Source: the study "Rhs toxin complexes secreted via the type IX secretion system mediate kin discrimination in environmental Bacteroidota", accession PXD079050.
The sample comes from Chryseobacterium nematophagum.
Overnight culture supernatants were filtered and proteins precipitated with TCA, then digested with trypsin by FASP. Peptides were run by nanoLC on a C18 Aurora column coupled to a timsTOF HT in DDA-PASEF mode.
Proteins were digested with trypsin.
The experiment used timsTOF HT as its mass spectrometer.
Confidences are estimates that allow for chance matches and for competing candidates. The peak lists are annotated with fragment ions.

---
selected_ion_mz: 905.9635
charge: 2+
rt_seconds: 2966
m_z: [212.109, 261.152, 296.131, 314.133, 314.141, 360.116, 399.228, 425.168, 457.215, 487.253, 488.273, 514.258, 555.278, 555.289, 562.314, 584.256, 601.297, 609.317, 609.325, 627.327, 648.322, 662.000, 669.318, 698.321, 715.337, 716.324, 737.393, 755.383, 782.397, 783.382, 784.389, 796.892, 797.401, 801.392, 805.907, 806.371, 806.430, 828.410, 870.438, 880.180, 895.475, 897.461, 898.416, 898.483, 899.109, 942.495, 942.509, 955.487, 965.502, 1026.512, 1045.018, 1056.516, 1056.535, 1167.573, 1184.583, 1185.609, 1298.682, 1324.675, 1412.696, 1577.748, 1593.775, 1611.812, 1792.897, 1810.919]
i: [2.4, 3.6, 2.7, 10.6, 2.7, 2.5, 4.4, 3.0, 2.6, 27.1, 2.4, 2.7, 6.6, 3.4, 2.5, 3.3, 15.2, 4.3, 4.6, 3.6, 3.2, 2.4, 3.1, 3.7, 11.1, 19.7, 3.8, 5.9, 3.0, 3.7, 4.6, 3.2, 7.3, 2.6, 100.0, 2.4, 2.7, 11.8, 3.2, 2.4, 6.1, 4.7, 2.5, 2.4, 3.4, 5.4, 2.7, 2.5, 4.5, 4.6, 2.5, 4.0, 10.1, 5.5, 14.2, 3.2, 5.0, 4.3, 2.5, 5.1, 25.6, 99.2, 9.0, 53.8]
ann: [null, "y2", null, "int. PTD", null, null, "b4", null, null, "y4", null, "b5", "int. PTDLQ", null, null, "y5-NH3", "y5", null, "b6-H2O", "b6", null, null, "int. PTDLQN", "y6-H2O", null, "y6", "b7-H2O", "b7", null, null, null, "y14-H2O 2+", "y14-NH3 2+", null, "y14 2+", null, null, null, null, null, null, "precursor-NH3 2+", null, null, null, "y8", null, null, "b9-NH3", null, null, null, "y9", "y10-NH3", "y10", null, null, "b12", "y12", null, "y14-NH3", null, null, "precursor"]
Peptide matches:
1) SLPTDLQNLIN[+0.9840]NPENK (prob. 60%)
2) SLPTDLQN[+0.9840]LINNPENK (prob. 25%)